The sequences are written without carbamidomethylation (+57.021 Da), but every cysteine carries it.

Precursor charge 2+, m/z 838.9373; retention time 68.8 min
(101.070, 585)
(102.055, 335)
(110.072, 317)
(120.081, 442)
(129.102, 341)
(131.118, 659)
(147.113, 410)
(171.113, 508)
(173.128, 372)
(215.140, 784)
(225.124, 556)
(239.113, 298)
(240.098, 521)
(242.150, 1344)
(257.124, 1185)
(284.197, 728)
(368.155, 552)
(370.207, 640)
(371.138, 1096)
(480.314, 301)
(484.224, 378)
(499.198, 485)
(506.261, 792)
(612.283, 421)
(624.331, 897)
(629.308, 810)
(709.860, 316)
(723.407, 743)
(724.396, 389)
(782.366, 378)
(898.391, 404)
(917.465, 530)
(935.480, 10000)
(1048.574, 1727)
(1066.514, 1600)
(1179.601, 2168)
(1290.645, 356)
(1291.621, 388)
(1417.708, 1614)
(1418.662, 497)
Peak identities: y1 +K (147.113), y5 (624.331), y6 +V (723.407), y8 +PD (935.480), y9 +I (1048.574), y10 +M (1179.601), b2 +LQ (242.150), b3 +Q (370.207), b5 +QM (629.308), y1-H2O (129.102), y4-NH3 (506.261), y8-H2O (917.465), y11-NH3 (1290.645), y12-H2O (1417.708), y12-NH3^2+ (709.860), b2-NH3 (225.124), b5-NH3 (612.283), int(QQ) (257.124), Imm-Q (101.070), Imm-F (120.081)
Ranked matches:
1. LQQQMIPDVTQTFK - firm
Mods: none | Elemental formula: C74H121N19O23S | Bonds covered: 8 of 13 | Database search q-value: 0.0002 | Precursor neutral mass: 1675.860 Da | Residues whose order the peaks leave open: L1-Q2, P7-D8, T10-F13

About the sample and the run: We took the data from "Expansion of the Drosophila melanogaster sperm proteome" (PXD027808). Taxon: Drosophila melanogaster. Recorded for this sample: strain: w1118; material: sperm from seminal vesicles; time: 7 days old; medium: cornmeal medium. The protein sample was treated with trypsin for digestion. Instrument = Q Exactive.